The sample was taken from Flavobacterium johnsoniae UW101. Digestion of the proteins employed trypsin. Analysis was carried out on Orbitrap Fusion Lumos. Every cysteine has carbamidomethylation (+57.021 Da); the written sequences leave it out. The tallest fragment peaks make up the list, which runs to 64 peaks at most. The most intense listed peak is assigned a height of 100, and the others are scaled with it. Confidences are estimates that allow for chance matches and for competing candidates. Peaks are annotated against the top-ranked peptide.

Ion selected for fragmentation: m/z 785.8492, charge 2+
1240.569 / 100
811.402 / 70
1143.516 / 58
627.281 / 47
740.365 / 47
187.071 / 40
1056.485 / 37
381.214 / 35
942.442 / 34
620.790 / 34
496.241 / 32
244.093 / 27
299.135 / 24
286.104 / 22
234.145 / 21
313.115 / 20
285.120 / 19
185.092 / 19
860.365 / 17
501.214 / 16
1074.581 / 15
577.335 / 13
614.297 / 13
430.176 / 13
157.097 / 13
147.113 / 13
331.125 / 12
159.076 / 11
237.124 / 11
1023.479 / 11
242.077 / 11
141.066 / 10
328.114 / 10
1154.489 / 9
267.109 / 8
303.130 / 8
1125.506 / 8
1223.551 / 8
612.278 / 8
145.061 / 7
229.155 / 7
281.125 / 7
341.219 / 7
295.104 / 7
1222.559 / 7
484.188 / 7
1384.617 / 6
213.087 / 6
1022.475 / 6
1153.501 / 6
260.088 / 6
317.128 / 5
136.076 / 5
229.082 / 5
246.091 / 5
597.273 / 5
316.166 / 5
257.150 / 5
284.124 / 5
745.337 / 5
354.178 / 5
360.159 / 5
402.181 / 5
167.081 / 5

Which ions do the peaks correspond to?
145.06 (internal GS), 147.11 (y(1)), 157.10 (internal SP-CO), 159.08 (a(2)), 167.08 (internal SP-H2O), 185.09 (internal SP), 187.07 (b(2)), 234.15 (y(2)), 242.08 (internal DGS-H2O), 244.09 (b(3)), 246.09 (internal NM), 260.09 (internal DGS), 281.13 (internal PSN-H2O), 299.14 (internal PSN), 303.13 (a(4)), 313.12 (b(4)-H2O), 317.13 (internal NMA), 331.13 (b(4)), 360.16 (internal LMD), 381.21 (y(3)), 430.18 (internal PSNM), 496.24 (y(4)), 501.21 (internal PSNMA), 612.28 (y(11)-NH3++), 614.30 (internal PSNMAL), 620.79 (y(11)++), 627.28 (y(5)), 740.37 (y(6)), 811.40 (y(7)), 942.44 (y(8)), 1056.49 (y(9)), 1125.51 (y(10)-H2O), 1143.52 (y(10)), 1222.56 (y(11)-H2O), 1223.55 (y(11)-NH3), 1240.57 (y(11)), 1384.62 (y(13))

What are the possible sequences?
ADGSPSNMALMDFSK
Confidence in the match: 99%

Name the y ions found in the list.
y1, y2, y3, y4, y5, y6, y7, y8, y9, y10, y11 and y13.